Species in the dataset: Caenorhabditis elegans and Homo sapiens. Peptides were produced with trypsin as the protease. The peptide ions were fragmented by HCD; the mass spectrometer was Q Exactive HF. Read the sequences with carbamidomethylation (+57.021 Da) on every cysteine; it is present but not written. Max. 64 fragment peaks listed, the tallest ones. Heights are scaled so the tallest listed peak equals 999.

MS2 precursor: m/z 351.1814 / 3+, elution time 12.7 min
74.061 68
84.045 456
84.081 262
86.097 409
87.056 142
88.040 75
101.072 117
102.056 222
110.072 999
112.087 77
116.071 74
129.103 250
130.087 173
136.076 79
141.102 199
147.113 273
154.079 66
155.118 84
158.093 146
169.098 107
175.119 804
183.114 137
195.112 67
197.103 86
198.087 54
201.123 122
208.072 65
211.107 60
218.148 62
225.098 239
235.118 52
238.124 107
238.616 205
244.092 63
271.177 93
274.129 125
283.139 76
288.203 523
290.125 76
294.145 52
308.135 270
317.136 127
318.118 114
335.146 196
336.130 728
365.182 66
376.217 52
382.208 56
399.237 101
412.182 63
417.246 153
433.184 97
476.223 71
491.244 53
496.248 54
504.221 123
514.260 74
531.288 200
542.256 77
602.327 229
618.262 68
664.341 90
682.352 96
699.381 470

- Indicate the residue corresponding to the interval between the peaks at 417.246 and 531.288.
  The gap amounts to 114.042; the matching residue is asparagine (N) at residue mass 114.043.

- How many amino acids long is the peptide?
  Its length is 9 residues.

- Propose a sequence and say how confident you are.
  {"QSHPANELR": "99%"}

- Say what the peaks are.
  84.045 imm(E-H2O); 86.097 imm(L/I); 87.056 imm(N); 101.072 a(1); 102.056 imm(E); 110.072 imm(H); 112.087 imm(R-NH3); 141.102 int. PA-CO; 158.093 y(1)-NH3; 169.098 int. PA; 175.119 y(1); 197.103 int. SH-CO; 198.087 b(2)-H2O; 225.098 int. SH; 235.118 int. HP; 244.092 int. NE; 271.177 y(2)-NH3; 283.139 int. PAN; 288.203 y(2); 335.146 b(3)-H2O; 336.130 b(3)-NH3; 399.237 y(3)-H2O; 412.182 int. PANE; 417.246 y(3); 433.184 b(4)-NH3; 504.221 b(5)-NH3; 514.260 y(4)-NH3; 531.288 y(4); 602.327 y(5); 618.262 b(6)-NH3; 682.352 y(6)-NH3; 699.381 y(6)